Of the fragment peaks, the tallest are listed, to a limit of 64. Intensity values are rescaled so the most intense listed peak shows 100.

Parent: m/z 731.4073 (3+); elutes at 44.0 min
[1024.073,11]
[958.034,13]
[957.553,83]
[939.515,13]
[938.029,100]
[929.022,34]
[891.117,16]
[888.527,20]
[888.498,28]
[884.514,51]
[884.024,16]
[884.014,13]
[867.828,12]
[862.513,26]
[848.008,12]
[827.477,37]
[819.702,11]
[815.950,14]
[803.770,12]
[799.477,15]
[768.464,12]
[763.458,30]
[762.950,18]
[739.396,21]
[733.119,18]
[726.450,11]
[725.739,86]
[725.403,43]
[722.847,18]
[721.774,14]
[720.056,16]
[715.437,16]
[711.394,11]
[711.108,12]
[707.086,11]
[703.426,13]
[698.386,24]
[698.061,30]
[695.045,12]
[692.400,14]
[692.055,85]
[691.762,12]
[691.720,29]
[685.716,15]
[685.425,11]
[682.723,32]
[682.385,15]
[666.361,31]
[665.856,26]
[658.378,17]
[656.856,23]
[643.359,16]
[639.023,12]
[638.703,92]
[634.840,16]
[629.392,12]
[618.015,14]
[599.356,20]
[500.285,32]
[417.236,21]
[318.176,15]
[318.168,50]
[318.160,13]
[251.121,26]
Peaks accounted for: 318.168 is y(3) +PTT, 417.236 is y(4) +V, 715.437 is y(7) +GIK, 862.513 is y(8) +F, 500.285 is y(9)++ +H, 762.950 is y(13)++, 827.477 is y(14)++ +E, 884.014 is y(15)++ +L, 957.553 is y(16)++ +F, 638.703 is y(16)+++, 682.385 is y(17)+++ +M, 665.856 is b(10)++, 739.396 is b(11)++ +F, 888.498 is b(14)++ +GIK, 938.029 is b(15)++ +V, 656.856 is b(10)-H2O++, 929.022 is b(15)-H2O++, 251.121 is a(2), 725.403 is precursor-H2O+++, 725.739 is precursor-NH3+++, 666.361 is b(10)++ iso1, 682.723 is y(17)+++ iso1, 763.458 is y(13)++ iso1
Candidates, best first:
  FMFLEQLRKHFGIKVPTT | 99%
Modifications: none
Formula: C104H162N26O24S
Calculated mass: 2191.1976 Da
Intensity explained: 55%
Cleavages seen: 10 of 17
From protein: Mitochondrial dicarboxylate carrier (Slc25a10, Q9QZD8)
Location: 270-287
Protein's organism: Mus musculus
Precursor neutral mass: 2191.200 Da
Order not fixed by the main ion series: Q6-K9, G12-K14, P16-T18

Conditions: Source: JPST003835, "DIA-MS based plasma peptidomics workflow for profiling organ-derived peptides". Origin (species): Mus musculus. Experimental condition: material: liver; extract: endogenous peptide extract. Digestion: none; peptides measured without protease treatment. Measurements were performed with timsTOF HT as the instrument.